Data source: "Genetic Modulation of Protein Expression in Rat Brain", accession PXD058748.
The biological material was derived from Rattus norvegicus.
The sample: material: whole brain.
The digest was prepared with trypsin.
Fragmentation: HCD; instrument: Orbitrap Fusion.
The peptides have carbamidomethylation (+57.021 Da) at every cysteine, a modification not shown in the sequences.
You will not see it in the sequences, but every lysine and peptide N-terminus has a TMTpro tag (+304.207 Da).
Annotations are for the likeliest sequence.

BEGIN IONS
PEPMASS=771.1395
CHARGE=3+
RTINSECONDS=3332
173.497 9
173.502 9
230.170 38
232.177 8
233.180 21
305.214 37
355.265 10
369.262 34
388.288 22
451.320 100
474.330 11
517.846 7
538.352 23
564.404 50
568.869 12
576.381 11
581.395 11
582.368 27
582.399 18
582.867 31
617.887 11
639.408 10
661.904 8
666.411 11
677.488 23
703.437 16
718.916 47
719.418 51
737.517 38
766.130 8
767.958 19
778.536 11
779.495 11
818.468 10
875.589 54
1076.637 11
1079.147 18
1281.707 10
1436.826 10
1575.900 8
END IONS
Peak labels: 451.320 y1 +K, 564.404 y2 +L, 677.488 y3 +L, 778.536 y4 +T, 875.589 y5 +P, 737.517 b1 +K, 369.262 b1²⁺, 474.330 b3²⁺ +PL, 517.846 b4²⁺ +S, 582.368 b5²⁺ +E, 617.887 b6²⁺ +A, 1436.826 b8 +SD, 718.916 b8²⁺, 305.214 whole tag, 582.867 b5²⁺ 13C, 719.418 b8²⁺ 13C
Ranking:
- KPLSEASDPTLLK, near certain
Modifications: only the fixed ones | Chemical formula: C86[13C]21H182N18[15N]6O30 | Calculated mass: 2310.3980 Da | Bond coverage: 10 of 12 | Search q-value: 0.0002 | Protein match: Ribosome-releasing factor 2, mitochondrial (Gfm2, Q5BJP6) | Organism: Rattus norvegicus